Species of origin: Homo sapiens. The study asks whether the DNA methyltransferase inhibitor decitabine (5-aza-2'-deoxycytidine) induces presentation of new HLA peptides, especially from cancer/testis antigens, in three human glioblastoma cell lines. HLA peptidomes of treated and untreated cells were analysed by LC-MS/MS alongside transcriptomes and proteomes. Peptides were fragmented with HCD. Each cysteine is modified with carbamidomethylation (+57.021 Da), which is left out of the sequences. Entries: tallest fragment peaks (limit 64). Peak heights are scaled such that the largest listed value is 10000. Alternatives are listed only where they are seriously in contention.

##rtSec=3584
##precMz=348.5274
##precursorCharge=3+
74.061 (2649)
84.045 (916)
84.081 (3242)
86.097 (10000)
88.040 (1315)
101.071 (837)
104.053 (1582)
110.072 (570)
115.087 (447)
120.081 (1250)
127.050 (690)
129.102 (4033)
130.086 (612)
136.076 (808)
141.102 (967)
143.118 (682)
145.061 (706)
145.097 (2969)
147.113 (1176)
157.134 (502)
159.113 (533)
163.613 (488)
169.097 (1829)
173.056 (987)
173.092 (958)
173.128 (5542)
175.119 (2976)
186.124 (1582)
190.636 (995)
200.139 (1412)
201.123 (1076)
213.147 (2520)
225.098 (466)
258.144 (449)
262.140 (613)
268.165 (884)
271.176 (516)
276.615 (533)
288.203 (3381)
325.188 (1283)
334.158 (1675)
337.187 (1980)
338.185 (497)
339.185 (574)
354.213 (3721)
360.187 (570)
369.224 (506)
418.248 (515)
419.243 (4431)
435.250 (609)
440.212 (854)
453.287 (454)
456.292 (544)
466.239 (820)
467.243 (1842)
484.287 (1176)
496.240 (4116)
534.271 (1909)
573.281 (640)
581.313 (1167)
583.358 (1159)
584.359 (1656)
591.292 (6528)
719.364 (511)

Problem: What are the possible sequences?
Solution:
1) GKPAVGDMLR: 0.99

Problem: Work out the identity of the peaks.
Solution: y1 at 175.119, y2 at 288.203, y3 at 419.243, y4 at 534.271, y5 at 591.292, b2 at 186.124, b4 at 354.213, b5 at 453.287, y2-NH3 at 271.176, y5-H2O at 573.281, b2-NH3 at 169.097, b4-NH3 at 337.187, internal-GD-CO at 145.061, internal-GD at 173.056, internal-PAV at 268.165, internal-PAVG at 325.188, internal-PAVGD at 440.212, imm(K-NH3) at 84.081, imm(L/I) at 86.097, imm(D) at 88.040, imm(M) at 104.053

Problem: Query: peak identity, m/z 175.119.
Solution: m/z 175.119 = y1; the last residue (R), charge 1+.

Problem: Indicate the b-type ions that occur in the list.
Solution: b2, b4 and b5.